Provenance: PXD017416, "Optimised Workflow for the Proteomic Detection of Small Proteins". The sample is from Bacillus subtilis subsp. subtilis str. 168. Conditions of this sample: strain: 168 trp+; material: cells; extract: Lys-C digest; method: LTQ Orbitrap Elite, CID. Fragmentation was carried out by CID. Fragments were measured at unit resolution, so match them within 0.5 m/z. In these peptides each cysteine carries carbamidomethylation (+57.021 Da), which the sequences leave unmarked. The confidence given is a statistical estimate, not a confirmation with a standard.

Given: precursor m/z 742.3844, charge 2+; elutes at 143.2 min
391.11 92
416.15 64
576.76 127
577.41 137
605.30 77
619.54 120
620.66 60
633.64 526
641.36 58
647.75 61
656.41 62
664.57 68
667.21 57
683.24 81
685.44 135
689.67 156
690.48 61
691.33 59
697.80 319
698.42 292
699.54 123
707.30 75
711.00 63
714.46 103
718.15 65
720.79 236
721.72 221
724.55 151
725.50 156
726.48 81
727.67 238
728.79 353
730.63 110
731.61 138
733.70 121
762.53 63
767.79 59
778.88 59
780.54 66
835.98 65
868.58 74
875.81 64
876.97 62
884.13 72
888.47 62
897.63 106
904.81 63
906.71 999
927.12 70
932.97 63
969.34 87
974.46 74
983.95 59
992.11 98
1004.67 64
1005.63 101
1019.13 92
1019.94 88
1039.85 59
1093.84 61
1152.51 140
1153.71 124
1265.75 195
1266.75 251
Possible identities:
* [Carbamyl]-AYLPQFFNKIEA - 85%
Mods: carbamylation on the N-terminus | Chemical formula: C71H102N16O19 | Matched intensity: 21% | Bond coverage: 6 of 11 | Source protein: Probable 6-phospho-beta-glucosidase (licH, P46320) | Residues: 431-442 | Protein's organism: Bacillus subtilis | Neutral mass: 1482.754 Da | Order taken from the database: Y2-L3, P4-Q5, F6-K9
Marked peaks:
391.11  b3
633.64  b10²⁺
685.44  y11²⁺
697.80  b11²⁺
733.70  parent-H2O²⁺
868.58  y7
1152.51  b9
1153.71  b9+i
1265.75  b10